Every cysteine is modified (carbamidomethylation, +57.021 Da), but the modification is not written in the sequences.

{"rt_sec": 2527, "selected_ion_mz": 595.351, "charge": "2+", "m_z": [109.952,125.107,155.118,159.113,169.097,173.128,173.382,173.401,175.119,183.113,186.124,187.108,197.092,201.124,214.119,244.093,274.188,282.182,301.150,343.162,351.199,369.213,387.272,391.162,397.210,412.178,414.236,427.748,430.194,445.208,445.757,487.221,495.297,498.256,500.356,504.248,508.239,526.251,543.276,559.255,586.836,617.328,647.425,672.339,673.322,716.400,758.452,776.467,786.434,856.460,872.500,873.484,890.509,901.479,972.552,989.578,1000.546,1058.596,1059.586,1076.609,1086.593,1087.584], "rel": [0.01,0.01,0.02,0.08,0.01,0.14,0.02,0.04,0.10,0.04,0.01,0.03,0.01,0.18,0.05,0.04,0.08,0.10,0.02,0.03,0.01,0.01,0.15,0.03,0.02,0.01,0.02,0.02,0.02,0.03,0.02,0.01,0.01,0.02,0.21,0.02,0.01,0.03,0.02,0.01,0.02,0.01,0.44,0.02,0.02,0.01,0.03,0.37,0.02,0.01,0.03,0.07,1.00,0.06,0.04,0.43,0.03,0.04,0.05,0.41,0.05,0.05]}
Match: LSVNEFLLVR
Reliability: secure
PTMs: none | Cleavages seen: 9 of 9 | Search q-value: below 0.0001 | Neutral mass: 1188.687 Da | Peptide ends: one end was not made by the enzyme
Ion assignments: 159.113 internal SV-CO; 169.097 internal SV-H2O; 173.128 a2+; 175.119 y1+; 183.113 b2-H2O+; 186.124 internal VN-CO; 187.108 internal SV; 201.124 b2+; 214.119 internal VN; 244.093 internal NE; 274.188 y2+; 282.182 b3-H2O+; 301.150 internal SVN; 343.162 internal VNE; 387.272 y3+; 391.162 internal NEF; 397.210 b4-NH3+; 414.236 b4+; 430.194 internal SVNE; 445.757 y7++; 495.297 y8++; 500.356 y4+; 504.248 internal NEFL; 526.251 b5-NH3+; 543.276 b5+; 586.836 p-NH3++; 647.425 y5+; 672.339 b6-H2O+; 673.322 b6-NH3+; 758.452 y6-H2O+; 776.467 y6+; 872.500 y7-H2O+; 873.484 y7-NH3+; 890.509 y7+; 972.552 y8-NH3+; 989.578 y8+; 1058.596 y9-H2O+; 1059.586 y9-NH3+; 1076.609 y9+

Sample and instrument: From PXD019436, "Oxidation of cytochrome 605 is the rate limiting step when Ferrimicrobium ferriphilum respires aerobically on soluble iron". The biological material was derived from Ferrimicrobium acidiphilum DSM 19497. Recorded for this sample: run type: fraction series; strain: DSM 19497; material: cells; fraction: basic reverse phase fraction 03. Proteins were digested with trypsin. Precursors were fragmented using HCD; instrument: Orbitrap Fusion.